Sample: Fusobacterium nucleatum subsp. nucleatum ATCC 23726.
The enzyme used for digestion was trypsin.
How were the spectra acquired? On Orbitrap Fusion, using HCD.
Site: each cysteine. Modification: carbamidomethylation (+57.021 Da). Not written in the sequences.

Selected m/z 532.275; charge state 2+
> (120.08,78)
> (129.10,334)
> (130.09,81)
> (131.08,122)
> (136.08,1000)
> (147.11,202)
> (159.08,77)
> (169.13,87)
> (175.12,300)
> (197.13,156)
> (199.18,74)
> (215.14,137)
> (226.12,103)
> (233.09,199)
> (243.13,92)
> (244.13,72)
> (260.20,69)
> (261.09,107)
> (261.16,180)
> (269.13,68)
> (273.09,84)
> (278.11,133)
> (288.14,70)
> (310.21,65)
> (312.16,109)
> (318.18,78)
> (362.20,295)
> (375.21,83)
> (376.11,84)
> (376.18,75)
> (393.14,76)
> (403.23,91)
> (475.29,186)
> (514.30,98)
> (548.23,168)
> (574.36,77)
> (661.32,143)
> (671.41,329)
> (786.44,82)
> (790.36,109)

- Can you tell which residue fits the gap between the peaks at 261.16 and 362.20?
  Spacing 101.04 -> threonine (T), residue mass 101.05.

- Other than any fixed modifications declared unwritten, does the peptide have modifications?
  None.

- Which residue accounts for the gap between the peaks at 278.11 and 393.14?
  The residue mass of aspartate (D) is 115.03, which matches the gap of 115.03.

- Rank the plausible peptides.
  YNDPVITNK (confidence 0.99)

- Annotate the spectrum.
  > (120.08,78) ?
> (129.10,334) y1-H2O
> (130.09,81) y1-NH3
> (131.08,122) ?
> (136.08,1000) imm(Y)
> (147.11,202) y1
> (159.08,77) ?
> (169.13,87) int. PV-CO
> (175.12,300) ?
> (197.13,156) int. PV
> (199.18,74) ?
> (215.14,137) int. IT
> (226.12,103) ?
> (233.09,199) ?
> (243.13,92) ?
> (244.13,72) y2-NH3
> (260.20,69) ?
> (261.09,107) b2-NH3
> (261.16,180) y2
> (269.13,68) ?
> (273.09,84) ?
> (278.11,133) b2
> (288.14,70) ?
> (310.21,65) int. PVI
> (312.16,109) int. DPV
> (318.18,78) ?
> (362.20,295) y3
> (375.21,83) ?
> (376.11,84) b3-NH3
> (376.18,75) ?
> (393.14,76) b3
> (403.23,91) ?
> (475.29,186) y4
> (514.30,98) ?
> (548.23,168) ?
> (574.36,77) y5
> (661.32,143) ?
> (671.41,329) y6
> (786.44,82) y7
> (790.36,109) ?
Further peaks fit a co-eluting peptide: SAIELGDNDK [z=2] - b2 159.08, y3 376.18, y5 548.23, y6 661.32, y7 790.36